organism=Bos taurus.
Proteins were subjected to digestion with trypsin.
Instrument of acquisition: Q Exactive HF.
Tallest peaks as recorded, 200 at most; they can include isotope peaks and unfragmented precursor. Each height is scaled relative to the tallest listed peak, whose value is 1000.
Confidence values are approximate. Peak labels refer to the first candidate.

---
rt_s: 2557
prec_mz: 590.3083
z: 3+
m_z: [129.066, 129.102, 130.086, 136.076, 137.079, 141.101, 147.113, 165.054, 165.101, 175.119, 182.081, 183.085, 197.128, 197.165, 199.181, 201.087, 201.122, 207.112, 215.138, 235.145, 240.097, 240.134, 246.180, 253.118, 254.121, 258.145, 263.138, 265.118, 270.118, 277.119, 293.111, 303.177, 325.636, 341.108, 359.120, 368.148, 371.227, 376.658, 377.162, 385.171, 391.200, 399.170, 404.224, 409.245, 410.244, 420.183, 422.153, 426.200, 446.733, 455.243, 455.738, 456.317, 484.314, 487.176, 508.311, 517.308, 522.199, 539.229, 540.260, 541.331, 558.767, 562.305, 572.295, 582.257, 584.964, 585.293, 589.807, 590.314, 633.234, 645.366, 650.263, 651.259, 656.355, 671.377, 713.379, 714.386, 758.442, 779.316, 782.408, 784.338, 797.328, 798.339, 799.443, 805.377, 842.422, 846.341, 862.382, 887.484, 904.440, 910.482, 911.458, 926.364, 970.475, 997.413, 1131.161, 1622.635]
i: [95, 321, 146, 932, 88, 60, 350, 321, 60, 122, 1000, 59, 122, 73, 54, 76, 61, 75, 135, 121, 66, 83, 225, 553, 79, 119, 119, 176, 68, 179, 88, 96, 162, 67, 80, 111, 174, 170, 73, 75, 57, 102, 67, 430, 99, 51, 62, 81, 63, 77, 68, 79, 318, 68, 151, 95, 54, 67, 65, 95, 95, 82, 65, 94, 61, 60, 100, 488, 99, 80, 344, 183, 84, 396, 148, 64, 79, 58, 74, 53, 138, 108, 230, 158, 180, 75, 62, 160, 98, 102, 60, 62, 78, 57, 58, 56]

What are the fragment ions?
147.113 y_1 +K | 246.180 y_2 +V | 409.245 y_3 +Y | 508.311 y_4 +V | 671.377 y_5 +Y | 799.443 y_6 +Q | 258.145 b_2 +KE | 371.227 b_3 +I | 484.314 b_4 +I | 541.331 b_5 +G | 656.355 b_6 +N[Deamidated] | 713.379 b_7 +G | 842.422 b_8 +E | 970.475 b_9 +Q | 129.102 y_1-H2O | 130.086 y_1-NH3 | 782.408 y_6-NH3 | 910.482 y_7-NH3 | 455.738 y_7-NH3++ | 240.134 b_2-H2O | 456.317 a_4 | 359.120 internal-GN[Deamidated]GE | 426.200 internal-YVY | 136.076 imm Y | 137.079 imm Y iso1 | 714.386 b_7 iso1

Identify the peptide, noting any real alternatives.
KEIIGN[Deamidated]GEQQYVYVK [0.99]